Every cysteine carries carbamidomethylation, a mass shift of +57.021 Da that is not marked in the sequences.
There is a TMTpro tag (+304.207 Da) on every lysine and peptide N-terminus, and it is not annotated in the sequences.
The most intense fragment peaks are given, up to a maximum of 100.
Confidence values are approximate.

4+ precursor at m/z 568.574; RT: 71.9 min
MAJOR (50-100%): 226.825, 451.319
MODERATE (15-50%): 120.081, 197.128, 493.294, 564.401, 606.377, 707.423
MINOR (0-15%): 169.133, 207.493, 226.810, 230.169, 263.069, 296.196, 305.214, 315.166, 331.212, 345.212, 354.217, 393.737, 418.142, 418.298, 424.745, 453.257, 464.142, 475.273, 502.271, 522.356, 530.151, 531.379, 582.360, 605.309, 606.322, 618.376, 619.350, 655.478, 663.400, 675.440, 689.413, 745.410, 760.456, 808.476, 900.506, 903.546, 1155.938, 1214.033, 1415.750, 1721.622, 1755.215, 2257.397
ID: STLTPVVISNM[Oxidation]DEIK (0.99)
Mods: oxidation on M11 | Formula: C87[13C]14H173N19[15N]4O32S | Monoisotopic mass: 2270.2689 Da | Matched intensity: 43% | Bonds covered: 7 of 14 | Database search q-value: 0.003 | Neutral mass: 2270.267 Da
Explained peaks:
internal PVV 296.196
intact tag 305.214
internal ISN 315.166
y1 451.319
internal SNM[Oxidation]D 464.142
b2 493.294
y2 564.401
b3 606.377
y3-H2O 675.440
b4-H2O 689.413
b4 707.423
y4 808.476
b6 903.546

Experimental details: Proteins were cut into peptides with trypsin. Measurements were performed with Orbitrap Fusion Lumos as the instrument.